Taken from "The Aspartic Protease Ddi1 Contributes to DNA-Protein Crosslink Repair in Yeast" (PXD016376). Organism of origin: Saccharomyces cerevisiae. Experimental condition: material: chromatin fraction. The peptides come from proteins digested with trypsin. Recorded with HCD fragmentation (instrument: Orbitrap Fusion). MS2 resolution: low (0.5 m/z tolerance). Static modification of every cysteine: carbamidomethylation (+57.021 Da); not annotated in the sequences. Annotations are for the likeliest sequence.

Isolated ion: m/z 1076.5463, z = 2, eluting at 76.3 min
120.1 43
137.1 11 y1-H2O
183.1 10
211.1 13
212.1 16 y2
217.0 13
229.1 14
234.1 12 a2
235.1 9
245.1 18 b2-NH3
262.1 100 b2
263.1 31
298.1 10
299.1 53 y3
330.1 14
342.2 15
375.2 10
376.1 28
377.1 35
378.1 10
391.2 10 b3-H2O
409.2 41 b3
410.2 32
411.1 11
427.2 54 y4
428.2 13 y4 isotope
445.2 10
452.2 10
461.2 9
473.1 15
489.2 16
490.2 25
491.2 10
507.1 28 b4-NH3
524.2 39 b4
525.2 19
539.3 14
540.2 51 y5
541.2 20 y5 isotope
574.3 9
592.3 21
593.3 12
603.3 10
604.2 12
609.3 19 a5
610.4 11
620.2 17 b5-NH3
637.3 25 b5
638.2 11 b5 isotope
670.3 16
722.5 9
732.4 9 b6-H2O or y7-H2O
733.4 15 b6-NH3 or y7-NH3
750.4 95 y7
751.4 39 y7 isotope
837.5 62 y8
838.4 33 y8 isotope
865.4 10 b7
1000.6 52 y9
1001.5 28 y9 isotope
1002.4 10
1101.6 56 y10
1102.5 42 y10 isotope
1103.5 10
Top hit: FNFDLLDWTYSPIIQSGK[+8.0142]
Est. probability: 99%
Modified residues: a heavy SILAC label on K18 | Formula: C96[13C]6H146N20[15N]2O29 | Calculated mass: 2151.0768 Da | Protein match: FACT complex subunit SPT16 (SPT16, P32558) | Protein positions: 248-265 | Observed mass: 2151.078 Da